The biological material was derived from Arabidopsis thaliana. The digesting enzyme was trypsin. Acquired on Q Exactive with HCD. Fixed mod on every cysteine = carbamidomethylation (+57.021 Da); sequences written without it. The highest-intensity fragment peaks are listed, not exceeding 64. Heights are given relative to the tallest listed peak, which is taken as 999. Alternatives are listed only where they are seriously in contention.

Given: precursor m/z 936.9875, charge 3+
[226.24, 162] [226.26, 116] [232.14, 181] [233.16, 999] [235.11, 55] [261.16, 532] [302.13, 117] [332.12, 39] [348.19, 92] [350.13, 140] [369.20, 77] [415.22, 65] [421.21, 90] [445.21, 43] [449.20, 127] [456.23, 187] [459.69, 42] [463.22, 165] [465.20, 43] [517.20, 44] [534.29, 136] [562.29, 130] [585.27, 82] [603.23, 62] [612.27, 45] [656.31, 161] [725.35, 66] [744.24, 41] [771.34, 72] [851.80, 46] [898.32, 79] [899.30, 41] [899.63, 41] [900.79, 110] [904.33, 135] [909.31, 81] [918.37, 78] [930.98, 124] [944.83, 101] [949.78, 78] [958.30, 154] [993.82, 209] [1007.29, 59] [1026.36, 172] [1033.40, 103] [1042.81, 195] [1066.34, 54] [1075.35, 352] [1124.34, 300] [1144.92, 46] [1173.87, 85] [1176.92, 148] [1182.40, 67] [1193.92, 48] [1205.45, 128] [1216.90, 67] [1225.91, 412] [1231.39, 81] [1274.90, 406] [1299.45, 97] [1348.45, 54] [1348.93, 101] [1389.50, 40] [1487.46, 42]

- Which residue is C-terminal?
  Arginine (R).

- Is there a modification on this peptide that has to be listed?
  Yes, record phosphorylation on S9, phosphorylation on S12 and oxidation on M17.

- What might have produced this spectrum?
  IFSDVYADS(ph)EDS(ph)DGDDM(ox)DAESHGR [confident]

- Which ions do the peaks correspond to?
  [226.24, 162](?) [226.26, 116](?) [232.14, 181](y2) [233.16, 999](a2) [235.11, 55](internal FS) [261.16, 532](b2) [302.13, 117](internal SDV) [332.12, 39](internal FSD-H2O) [348.19, 92](b3) [350.13, 140](internal FSD) [369.20, 77](y3) [415.22, 65](?) [421.21, 90](?) [445.21, 43](b4-H2O) [449.20, 127](internal FSDV) [456.23, 187](y4) [459.69, 42](y8++) [463.22, 165](b4) [465.20, 43](internal SDVY) [517.20, 44](y9++) [534.29, 136](a5) [562.29, 130](b5) [585.27, 82](y5) [603.23, 62](y11++) [612.27, 45](?) [656.31, 161](y6) [725.35, 66](b6) [744.24, 41](y13++) [771.34, 72](y7) [851.80, 46](?) [898.32, 79](?) [899.30, 41](?) [899.63, 41](?) [900.79, 110](y16-H3PO4++) [904.33, 135](precursor-H3PO4+++) [909.31, 81](?) [918.37, 78](y8) [930.98, 124](precursor-H2O+++) [944.83, 101](?) [949.78, 78](y16++) [958.30, 154](y17-H3PO4++) [993.82, 209](y18-H3PO4++) [1007.29, 59](y17++) [1026.36, 172](?) [1033.40, 103](y9) [1042.81, 195](y18++) [1066.34, 54](?) [1075.35, 352](y19-H3PO4++) [1124.34, 300](y19++) [1144.92, 46](?) [1173.87, 85](y20++) [1176.92, 148](?) [1182.40, 67](y21-H3PO4++) [1193.92, 48](?) [1205.45, 128](y11) [1216.90, 67](?) [1225.91, 412](y22-H3PO4++) [1231.39, 81](y21++) [1274.90, 406](y22++) [1299.45, 97](y23-H3PO4++) [1348.45, 54](y23++) [1348.93, 101](?) [1389.50, 40](y13-H3PO4) [1487.46, 42](?)

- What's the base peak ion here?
  The peak at m/z 233.16 comes from a2, that is, the first 2 residues (IF), charge 1+, minus CO.

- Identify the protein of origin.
  Nodulin-like protein (At2g34350, O80784), residues 2069 to 2092 (not unique: other genes encoding it, 4).

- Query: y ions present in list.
  y2, y3, y4, y5, y6, y7, y8, y9, y11, y13, y16, y17, y18, y19, y20, y21, y22 and y23.